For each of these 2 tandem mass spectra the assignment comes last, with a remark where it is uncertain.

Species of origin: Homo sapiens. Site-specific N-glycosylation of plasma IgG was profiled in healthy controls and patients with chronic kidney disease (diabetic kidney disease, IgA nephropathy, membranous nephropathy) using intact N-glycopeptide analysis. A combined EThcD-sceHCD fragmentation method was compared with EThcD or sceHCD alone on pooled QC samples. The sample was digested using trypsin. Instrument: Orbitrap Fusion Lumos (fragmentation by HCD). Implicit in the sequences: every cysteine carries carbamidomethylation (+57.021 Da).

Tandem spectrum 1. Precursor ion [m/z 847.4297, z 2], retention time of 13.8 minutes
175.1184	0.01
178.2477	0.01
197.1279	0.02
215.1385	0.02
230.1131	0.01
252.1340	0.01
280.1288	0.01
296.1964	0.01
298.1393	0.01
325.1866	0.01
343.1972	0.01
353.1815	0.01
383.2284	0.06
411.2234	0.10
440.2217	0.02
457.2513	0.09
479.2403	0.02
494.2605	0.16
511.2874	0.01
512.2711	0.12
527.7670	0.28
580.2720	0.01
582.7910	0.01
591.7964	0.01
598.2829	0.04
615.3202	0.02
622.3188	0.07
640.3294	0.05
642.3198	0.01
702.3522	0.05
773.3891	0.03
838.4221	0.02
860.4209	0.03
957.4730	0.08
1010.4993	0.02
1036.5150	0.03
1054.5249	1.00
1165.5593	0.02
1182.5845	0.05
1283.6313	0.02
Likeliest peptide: VPTGGVEEGLLERHSN, possible
Precursor neutral mass: 1692.845 Da
Assignments: 1054.5249 y9 | 527.7670 y9++ | 197.1279 b2 +VP | 511.2874 b6 | 640.3294 b7 +E | 1036.5150 y9-H2O | 1165.5593 y10-H2O | 622.3188 b7-H2O | 838.4221 precursor-H2O++

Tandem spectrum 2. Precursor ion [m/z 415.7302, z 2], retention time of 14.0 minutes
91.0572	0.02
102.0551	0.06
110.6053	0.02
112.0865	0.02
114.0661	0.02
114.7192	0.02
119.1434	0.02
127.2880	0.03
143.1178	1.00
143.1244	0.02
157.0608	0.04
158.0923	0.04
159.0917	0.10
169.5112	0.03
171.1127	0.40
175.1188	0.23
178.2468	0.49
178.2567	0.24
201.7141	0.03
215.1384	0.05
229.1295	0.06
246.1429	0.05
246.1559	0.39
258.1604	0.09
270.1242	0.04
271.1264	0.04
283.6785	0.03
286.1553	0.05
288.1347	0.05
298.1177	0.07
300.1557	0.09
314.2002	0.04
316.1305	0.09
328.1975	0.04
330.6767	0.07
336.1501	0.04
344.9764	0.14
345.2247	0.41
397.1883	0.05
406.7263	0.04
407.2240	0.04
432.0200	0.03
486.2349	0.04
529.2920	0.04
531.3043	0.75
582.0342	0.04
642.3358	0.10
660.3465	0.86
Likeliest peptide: GLEWIGR, unlikely
Precursor neutral mass: 829.446 Da
Assignments: 175.1188 y1 +R | 345.2247 y3 +IG | 531.3043 y4 +W | 660.3465 y5 +E | 330.6767 y5++ | 171.1127 b2 +GL | 300.1557 b3 +E | 486.2349 b4 +W | 158.0923 y1-NH3 | 328.1975 y3-NH3 | 642.3358 y5-H2O | 143.1178 a2 | 406.7263 precursor-H2O++ | 288.1347 EW-CO internal | 298.1177 EW-H2O internal | 316.1305 EW internal | 102.0551 immonium E | 112.0865 immonium R-NH3 | 159.0917 immonium W